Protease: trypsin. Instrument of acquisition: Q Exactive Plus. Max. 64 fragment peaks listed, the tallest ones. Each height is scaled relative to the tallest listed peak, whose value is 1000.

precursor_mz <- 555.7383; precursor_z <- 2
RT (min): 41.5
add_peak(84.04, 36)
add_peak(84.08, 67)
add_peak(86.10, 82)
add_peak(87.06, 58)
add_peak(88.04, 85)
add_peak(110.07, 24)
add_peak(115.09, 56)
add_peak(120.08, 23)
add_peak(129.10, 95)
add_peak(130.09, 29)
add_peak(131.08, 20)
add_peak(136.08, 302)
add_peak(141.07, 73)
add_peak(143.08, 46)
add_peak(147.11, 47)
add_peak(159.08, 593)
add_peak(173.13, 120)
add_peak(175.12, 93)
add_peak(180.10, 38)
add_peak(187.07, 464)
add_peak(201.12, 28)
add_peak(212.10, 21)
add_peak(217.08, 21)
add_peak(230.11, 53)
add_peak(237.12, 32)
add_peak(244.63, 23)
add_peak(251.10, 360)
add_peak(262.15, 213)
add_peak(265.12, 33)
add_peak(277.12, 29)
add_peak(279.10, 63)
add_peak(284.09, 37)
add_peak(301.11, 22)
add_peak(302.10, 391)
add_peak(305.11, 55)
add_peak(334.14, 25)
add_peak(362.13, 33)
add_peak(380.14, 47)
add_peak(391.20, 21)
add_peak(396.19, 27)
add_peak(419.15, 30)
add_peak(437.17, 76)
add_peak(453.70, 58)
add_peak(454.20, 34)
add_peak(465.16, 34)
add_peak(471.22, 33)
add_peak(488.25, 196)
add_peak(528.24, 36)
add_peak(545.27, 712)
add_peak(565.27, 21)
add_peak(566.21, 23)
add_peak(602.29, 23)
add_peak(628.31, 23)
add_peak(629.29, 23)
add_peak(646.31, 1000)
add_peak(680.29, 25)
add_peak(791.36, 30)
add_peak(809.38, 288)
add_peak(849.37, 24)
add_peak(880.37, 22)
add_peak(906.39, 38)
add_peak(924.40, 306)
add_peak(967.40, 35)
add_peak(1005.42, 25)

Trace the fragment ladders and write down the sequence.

The precursor at m/z 555.7383, charge 2+, has a neutral mass of 1109.462 Da.

Series: y; read from: C-terminus; start: water plus a proton (19.018):
y1 175.12: +156.10 = R
y2 262.15: +87.03 = S
y3 391.20: +129.05 = E
y4 488.25: +97.05 = P
y5 545.27: +57.02 = G
y6 646.31: +101.04 = T
y7 809.38: +163.07 = Y
y8 924.40: +115.02 = possibly D
Beyond the last y ion, up to the whole peptide (MH+): 186.07 = tentatively W, or A + D, or E + G, order unknown

b series, read from the N-terminus, beginning at a proton (1.007):
b ion 187.07: +186.06 = tentatively W, or A + D, or E + G, order unknown
b ion 302.10: +115.03 = possibly D
b ion 465.16: +163.06 = Y
b ion 566.21: +101.05 = T

The steps fix <gap 186.06><gap 115.03>YTGPESR, where a mass stands for residues that they leave open.

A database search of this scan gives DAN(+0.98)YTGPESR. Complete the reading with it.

DA weighs 186.064, for the gap of 186.06.
N(+0.98) weighs 115.027, for the gap of 115.03.
Its calculated mass is 1109.463 Da, and the precursor gives 1109.462.

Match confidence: 99%
Assigned peaks:
ion	m/z
E-H2O immonium	84.04
a1	88.04
Y immonium	136.08
a2	159.08
y1	175.12
b2	187.07
internal ES	217.08
internal YT-CO	237.12
internal N(+0.98)Y-CO	251.10
y2	262.15
internal YT	265.12
internal N(+0.98)Y	279.10
b3-H2O	284.09
b3	302.10
internal N(+0.98)YT-H2O	362.13
internal N(+0.98)YT	380.14
y3	391.20
y7-H2O(2+)	396.19
a4	437.17
y8-H2O(2+)	453.70
y8-NH3(2+)	454.20
b4	465.16
y4-NH3	471.22
y4	488.25
y5-NH3	528.24
y5	545.27
b5	566.21
y6-H2O	628.31
y6-NH3	629.29
y6	646.31
y7-H2O	791.36
y7	809.38
y8-H2O	906.39
y8	924.40